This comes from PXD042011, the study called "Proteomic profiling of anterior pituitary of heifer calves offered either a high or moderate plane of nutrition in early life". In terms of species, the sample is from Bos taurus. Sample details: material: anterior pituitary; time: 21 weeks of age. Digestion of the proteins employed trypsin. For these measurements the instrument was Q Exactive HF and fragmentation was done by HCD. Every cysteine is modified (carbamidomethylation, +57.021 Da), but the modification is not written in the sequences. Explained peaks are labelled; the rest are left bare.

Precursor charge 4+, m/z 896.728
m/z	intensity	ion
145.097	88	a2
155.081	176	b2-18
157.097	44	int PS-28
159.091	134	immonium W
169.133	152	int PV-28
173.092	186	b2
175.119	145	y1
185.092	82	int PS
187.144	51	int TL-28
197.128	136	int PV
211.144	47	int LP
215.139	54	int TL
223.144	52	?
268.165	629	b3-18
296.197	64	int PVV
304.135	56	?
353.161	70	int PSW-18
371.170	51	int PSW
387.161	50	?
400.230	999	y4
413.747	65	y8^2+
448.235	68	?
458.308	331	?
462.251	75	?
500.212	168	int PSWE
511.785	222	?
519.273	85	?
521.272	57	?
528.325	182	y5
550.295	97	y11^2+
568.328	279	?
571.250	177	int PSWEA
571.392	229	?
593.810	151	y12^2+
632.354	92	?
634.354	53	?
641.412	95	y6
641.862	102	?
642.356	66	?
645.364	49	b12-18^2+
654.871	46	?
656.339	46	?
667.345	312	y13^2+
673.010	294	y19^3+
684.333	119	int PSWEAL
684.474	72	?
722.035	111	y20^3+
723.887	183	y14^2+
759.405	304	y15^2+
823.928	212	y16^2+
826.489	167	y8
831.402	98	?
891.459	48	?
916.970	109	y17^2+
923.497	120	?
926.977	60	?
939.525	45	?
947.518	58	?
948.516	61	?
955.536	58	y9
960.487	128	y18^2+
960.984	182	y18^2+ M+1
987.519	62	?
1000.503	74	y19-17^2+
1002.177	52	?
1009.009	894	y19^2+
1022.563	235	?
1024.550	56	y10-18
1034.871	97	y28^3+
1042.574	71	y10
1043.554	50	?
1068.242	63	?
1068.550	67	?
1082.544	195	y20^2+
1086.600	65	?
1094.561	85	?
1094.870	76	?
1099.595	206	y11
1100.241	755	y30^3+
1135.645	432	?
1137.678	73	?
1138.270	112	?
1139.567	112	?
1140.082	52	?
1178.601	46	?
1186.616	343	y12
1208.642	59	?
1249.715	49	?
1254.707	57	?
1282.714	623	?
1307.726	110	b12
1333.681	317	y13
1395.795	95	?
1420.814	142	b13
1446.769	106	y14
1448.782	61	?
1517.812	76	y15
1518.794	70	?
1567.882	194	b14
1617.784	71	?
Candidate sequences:
1) ATLPVVNLRDEVLFPSWEALFSGSEGQLKPGAR (firm)
PTMs: none | Elemental formula: C163H255N43O48 | Monoisotopic mass: 3582.8835 Da | Bonds covered: 21 of 32 | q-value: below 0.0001 | Stretches of unproven order: A1-T2, P4-V5, V6-V12, G26-Q27, P30-A32